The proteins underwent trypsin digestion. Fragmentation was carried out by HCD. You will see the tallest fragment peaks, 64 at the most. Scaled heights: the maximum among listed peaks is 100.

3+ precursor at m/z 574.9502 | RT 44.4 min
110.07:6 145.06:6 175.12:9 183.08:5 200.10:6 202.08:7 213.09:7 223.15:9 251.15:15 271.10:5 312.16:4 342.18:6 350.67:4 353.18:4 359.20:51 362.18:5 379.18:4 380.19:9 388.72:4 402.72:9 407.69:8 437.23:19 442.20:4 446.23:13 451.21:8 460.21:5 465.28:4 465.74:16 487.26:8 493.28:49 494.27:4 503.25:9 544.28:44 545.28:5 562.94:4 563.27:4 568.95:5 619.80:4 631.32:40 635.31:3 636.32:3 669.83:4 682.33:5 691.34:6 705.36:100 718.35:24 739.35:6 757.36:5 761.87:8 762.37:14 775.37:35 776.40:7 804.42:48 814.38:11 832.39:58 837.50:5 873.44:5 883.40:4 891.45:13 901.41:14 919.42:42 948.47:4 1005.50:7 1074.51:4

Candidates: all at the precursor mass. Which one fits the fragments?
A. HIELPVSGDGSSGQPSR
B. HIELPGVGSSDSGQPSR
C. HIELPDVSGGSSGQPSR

Best fit: C
In terms of matched b and y ions, the counts are 14 for A, 8 for B and 22 for C.

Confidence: 0.99
Labelled peaks: H immonium at 110.07, int SG at 145.06, y1 at 175.12, int SGG at 202.08, int PD at 213.09, a2 at 223.15, b2 at 251.15, int PDV at 312.16, y3-NH3 at 342.18, y7-H2O^2+ at 350.67, b6^2+ at 353.18, y3 at 359.20, b3-H2O at 362.18, y8-H2O^2+ at 379.18, b3 at 380.19, b7^2+ at 402.72, y9-H2O^2+ at 407.69, b8-H2O^2+ at 437.23, b8^2+ at 446.23, y10-H2O^2+ at 451.21, y10^2+ at 460.21, a4 at 465.28, b9-H2O^2+ at 465.74, y4 at 487.26, b4 at 493.28, b10^2+ at 503.25, y5 at 544.28, precursor-H2O^3+ at 568.95, y6 at 631.32, b6 at 705.36, y7 at 718.35, y8-H2O at 757.36, y8 at 775.37, b7 at 804.42, y9-H2O at 814.38, y9 at 832.39, b8-H2O at 873.44, b8 at 891.45, y10-H2O at 901.41, y10 at 919.42, b9 at 948.47, b10 at 1005.50, b11-H2O at 1074.51